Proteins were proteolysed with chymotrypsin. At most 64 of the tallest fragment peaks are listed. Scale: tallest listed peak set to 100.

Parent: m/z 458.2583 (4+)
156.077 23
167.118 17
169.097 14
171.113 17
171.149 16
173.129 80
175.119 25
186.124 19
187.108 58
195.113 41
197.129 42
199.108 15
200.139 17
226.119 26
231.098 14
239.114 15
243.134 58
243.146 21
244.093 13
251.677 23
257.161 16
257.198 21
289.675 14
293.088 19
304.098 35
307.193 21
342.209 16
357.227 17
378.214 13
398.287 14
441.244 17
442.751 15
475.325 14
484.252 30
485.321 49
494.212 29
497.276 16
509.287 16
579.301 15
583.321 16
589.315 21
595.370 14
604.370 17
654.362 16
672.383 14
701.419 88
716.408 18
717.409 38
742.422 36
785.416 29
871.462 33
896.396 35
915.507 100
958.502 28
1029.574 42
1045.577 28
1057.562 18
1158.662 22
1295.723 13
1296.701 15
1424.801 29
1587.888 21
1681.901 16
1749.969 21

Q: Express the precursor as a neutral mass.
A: M = (m/z − 1.00728) × 4 = 1829.004 Da.

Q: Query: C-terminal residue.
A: It is leucine or isoleucine (L/I).

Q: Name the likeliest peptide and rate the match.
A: SLRKQEESVKKQEQL, 99%

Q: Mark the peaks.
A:
a2	173.129
y2-17	243.134
b5^2+	307.193
b3	357.227
internal LRK	398.287
b4	485.321
b5-18	595.370
b6	742.422
b7	871.462
parent^2+	915.507
b8	958.502
a9	1029.574
b9	1057.562
b11-18	1295.723
b12-17	1424.801
b14-17	1681.901

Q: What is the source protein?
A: ATPase family AAA domain-containing protein 3 (atad-3, Q20748), residues 152 to 166.

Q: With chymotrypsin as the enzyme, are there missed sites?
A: Missed cleavage count: 1; located after L2.